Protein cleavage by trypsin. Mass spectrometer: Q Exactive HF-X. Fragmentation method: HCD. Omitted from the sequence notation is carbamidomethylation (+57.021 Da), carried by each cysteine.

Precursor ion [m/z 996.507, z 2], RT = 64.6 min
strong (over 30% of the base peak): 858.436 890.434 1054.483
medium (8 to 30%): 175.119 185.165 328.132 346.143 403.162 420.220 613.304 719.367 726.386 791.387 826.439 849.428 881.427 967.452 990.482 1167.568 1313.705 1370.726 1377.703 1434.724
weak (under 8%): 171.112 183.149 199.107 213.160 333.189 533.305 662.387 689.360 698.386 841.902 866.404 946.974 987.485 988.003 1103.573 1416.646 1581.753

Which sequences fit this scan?
VLPTM(ox)GPLLSTM(ox)GEISSAR
Confidence: 99%

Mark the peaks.
171.112 is internal PT-CO | 175.119 is y1 | 185.165 is a2 | 199.107 is internal PT | 213.160 is b2 | 328.132 is internal PTM(ox)-H2O | 333.189 is y3 | 346.143 is internal PTM(ox) | 403.162 is internal PTM(ox)G | 420.220 is y4 | 533.305 is y5 | 613.304 is internal PTM(ox)GPL | 689.360 is y13²⁺ | 719.367 is y7 | 791.387 is y15²⁺ | 841.902 is y16²⁺ | 858.436 is y17-CH4SO²⁺ | 866.404 is y8 | 881.427 is y17-H2O²⁺ | 890.434 is y17²⁺ | 946.974 is y18²⁺ | 967.452 is y9 | 988.003 is p-NH3²⁺ | 990.482 is y10-CH4SO | 1054.483 is y10 | 1103.573 is y11-CH4SO | 1167.568 is y11 | 1313.705 is y13-CH4SO | 1370.726 is y14-CH4SO | 1377.703 is y13 | 1434.724 is y14 | 1581.753 is y15

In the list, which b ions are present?
b2.

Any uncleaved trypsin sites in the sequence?
Count: 0.

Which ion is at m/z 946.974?
The peak at m/z 946.974 is assigned to y18²⁺, which represents the last 18 residues (LPTMGPLLSTMGEISSAR), charge 2+.

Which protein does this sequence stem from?
NADP-dependent oxidoreductase domain-containing protein (Esi_0314_0014, D8LL18), residues 268 to 286.